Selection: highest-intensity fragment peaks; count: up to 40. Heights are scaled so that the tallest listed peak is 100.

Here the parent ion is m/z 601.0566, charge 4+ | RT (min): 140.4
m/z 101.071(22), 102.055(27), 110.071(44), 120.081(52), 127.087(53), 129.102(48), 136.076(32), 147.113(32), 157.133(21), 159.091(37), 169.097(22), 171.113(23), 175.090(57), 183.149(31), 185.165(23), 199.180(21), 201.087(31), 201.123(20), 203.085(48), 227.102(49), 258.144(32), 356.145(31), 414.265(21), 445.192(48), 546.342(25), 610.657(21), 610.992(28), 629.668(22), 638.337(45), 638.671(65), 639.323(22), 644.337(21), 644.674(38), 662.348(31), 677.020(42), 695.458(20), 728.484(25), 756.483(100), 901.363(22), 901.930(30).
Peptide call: AMVALIDVFHQYSGREGDKHK, probable
Modifications: none; Elemental formula: C106H165N31O31S; Precursor mass error: -1.5 ppm; Bond coverage: 4 of 20; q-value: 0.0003; Protein: Protein S100-B (S100B, P04271); Neutral mass: 2400.197 Da
Peak annotations:
  147.113 y1
  901.930 y15²⁺
  639.323 y16³⁺
  203.085 b2
  129.102 y1-H2O
  175.090 a2
  101.071 imm Q
  102.055 imm E
  110.071 imm H
  120.081 imm F
  136.076 imm Y

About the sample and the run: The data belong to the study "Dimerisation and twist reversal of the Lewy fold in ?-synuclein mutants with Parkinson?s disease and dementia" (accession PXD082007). Organism(s): Homo sapiens. Sample details: material: brain; extract: sarkosyl-insoluble fraction; method: label-free LC-MS/MS, Q Exactive Plus. Peptides were produced with trypsin as the protease. These are HCD spectra.